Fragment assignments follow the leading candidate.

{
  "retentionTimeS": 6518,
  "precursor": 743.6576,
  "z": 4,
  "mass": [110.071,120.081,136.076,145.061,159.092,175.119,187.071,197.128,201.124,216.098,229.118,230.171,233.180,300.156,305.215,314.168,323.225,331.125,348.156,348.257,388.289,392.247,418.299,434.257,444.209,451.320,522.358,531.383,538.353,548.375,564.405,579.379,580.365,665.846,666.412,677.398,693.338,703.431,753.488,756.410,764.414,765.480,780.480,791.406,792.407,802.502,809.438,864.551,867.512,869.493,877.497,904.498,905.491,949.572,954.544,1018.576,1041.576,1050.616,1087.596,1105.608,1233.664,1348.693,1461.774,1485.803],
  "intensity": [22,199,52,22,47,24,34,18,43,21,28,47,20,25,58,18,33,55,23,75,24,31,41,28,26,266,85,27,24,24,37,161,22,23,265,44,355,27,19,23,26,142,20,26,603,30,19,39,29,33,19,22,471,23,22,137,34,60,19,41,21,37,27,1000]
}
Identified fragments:
y1 +K(+304.21)	451.32
y2 +A	522.36
y3 +G	579.38
y4 +S	666.41
y5 +V	765.48
y6 +V	864.55
y8 +GE	1050.62
b1 +(+304.21)-E	434.26
b4 +SGD	693.34
b5 +V	792.41
b6 +L	905.49
b7 +L	1018.58
b8 +S	1105.61
b10 +GA	1233.66
b11 +D	1348.69
b12 +I	1461.77
b8-H2O	1087.60
a5	764.41
a6	877.50
internal SG	145.06
internal AD	187.07
internal LS	201.12
internal SGA	216.10
internal DI	229.12
internal ADI	300.16
internal SGAD	331.13
internal FAE	348.16
Imm-F	120.08
tag ion	305.22
Peptide call: (+304.21)-ESGDVLLSGADIFAELGEVVSGAK(+304.21)
Conf.: 0.99
Mods: a TMTpro tag on the N-terminus and a TMTpro tag on K24 | Monoisotopic mass: 2970.6047 Da | Error: -1.1 ppm | Share of listed intensity explained: 62% | Bonds covered: 16 of 23 | From protein: Ketimine reductase mu-crystallin (Crym, Q9QYU4) | Protein's organism: Rattus norvegicus | Measured neutral mass: 2970.601 Da | Order not shown by the fragments: S2-D4, G9-A10, F13-L16, G17-E18

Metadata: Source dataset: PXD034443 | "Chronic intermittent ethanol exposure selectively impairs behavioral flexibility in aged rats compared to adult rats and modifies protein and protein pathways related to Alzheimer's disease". The sample comes from Rattus norvegicus. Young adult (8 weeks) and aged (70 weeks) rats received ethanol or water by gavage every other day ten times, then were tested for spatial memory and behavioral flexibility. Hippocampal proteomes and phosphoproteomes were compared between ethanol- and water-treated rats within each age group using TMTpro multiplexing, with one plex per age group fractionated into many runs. The digesting enzyme was trypsin. Recorded on Q Exactive HF.